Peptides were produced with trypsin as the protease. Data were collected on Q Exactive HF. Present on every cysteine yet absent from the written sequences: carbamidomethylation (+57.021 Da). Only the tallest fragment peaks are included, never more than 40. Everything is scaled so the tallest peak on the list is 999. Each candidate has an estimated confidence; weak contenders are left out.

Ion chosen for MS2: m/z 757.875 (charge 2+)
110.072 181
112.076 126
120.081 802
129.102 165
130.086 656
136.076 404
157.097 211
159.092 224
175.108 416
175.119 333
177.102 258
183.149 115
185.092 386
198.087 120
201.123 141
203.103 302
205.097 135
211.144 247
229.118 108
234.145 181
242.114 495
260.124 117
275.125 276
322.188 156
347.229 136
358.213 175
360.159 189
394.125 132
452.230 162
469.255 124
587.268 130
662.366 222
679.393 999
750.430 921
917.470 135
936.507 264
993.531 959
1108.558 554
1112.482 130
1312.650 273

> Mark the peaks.
175.119: y1 +R
322.188: y2 +F
469.255: y3 +F
679.393: y5 +PL
750.430: y6 +A
936.507: y7 +W
993.531: y8 +G
1108.558: y9 +D
1312.650: y11 +GF
203.103: b2 +TT
260.124: b3 +G
452.230: y3-NH3
662.366: y5-NH3
185.092: b2-H2O
242.114: b3-H2O
175.108: a2
177.102: internal-GF-CO
183.149: internal-PL-CO
205.097: internal-GF
211.144: internal-PL
358.213: internal-PLF
120.081: F immonium
159.092: W immonium

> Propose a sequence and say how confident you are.
1) TTGFDGWAPLFFR (almost certain, 99%)

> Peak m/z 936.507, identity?
Ion: y7. m/z: 936.507. Corresponds to the last 7 residues (WAPLFFR), charge 1+.

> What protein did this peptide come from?
Putative 2-hydroxyacid dehydrogenase SAV2305 (SAV2305, Q99RW8), residues 127 to 139.

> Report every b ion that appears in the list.
b2 and b3.